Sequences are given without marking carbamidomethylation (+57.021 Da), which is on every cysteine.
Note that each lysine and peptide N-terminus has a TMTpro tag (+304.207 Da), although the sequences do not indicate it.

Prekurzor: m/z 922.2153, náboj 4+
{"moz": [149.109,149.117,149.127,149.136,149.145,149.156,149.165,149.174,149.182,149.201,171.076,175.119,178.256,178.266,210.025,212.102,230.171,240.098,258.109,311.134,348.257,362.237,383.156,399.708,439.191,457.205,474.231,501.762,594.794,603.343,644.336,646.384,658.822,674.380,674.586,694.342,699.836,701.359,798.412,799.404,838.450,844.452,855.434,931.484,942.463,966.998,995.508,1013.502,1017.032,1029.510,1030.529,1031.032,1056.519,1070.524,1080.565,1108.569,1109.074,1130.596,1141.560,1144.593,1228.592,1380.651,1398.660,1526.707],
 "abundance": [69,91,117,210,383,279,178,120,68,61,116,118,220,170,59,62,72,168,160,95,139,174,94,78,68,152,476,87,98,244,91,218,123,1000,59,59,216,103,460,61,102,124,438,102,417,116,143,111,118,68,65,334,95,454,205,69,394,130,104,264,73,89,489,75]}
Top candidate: GPSGAP[Oxidation]GP[Oxidation]DGNKGEAGAVGAP[Oxidation]GSAGASGPGGLP[Oxidation]GER
Reliability: 75%
Runners-up: something unlisted (confidence 25%)
Precursor neutral mass: 3684.832 Da
Matched peaks:
171.076: P[Oxidation]G internal
175.119: y1
212.102: GPG internal
240.098: GEA-H2O internal
258.109: GEA internal
362.237: b1
399.708: y8²⁺
457.205: y4-NH3
474.231: y4
603.343: b4
644.336: y6
646.384: a5
674.380: b5
699.836: y16²⁺
701.359: y7
798.412: y8
838.450: b12²⁺
844.452: b7
855.434: y9
931.484: b14²⁺
942.463: y10
966.998: b15²⁺
995.508: b16²⁺
1013.502: y11
1031.032: b17²⁺
1070.524: y12
1080.565: b18²⁺
1109.074: b19²⁺
1141.560: y13
1144.593: b20²⁺
1228.592: y14
1380.651: y16-H2O
1398.660: y16

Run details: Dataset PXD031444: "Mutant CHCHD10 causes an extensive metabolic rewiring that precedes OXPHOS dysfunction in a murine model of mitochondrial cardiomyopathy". The sample was sourced from Mus musculus. Protein cleavage by trypsin. MS/MS on Orbitrap Fusion Lumos, fragmentation by HCD.